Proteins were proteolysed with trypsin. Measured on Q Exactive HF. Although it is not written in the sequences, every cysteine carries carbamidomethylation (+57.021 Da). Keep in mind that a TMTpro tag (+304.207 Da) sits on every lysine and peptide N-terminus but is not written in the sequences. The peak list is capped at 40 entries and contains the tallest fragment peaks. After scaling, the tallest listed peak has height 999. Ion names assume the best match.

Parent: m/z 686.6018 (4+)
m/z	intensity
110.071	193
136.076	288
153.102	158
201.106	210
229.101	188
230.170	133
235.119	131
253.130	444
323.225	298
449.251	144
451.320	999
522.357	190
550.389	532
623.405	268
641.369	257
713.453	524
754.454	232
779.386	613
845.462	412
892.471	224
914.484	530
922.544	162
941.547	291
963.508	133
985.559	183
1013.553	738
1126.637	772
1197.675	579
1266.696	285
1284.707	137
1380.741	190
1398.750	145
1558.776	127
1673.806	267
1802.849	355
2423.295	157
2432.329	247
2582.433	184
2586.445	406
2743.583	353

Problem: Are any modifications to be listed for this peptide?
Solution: No modifications to list.

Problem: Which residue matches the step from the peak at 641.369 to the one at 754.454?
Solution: Subtraction gives 113.085, which matches the residue mass of leucine or isoleucine (L/I) (113.084).

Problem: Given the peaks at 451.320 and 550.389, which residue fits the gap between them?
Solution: Between the peaks lies a gap of 99.069, matching valine (V), for which the residue mass is 99.068.

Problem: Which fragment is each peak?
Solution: [(451.320, "y1"), (1126.637, "b7"), (1013.553, "b6"), (1197.675, "b8"), (550.389, "y2"), (914.484, "b5"), (713.453, "y3"), (1802.849, "b13"), (941.547, "y5"), (136.076, "imm. Y"), (1266.696, "b9-H2O"), (1673.806, "b12"), (641.369, "b3"), (754.454, "b4"), (201.106, "internal PM-CO"), (110.071, "imm. H"), (1380.741, "b10-H2O"), (229.101, "internal PM"), (985.559, "a6"), (1398.750, "b10"), (1284.707, "b9"), (1558.776, "b11")]

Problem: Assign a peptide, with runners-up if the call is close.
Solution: QAHLCVLASNCDEPMYVK
Match confidence: 99%

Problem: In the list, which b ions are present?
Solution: b3, b4, b5, b6, b7, b8, b9, b10, b11, b12 and b13.

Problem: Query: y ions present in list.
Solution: y1, y2, y3 and y5.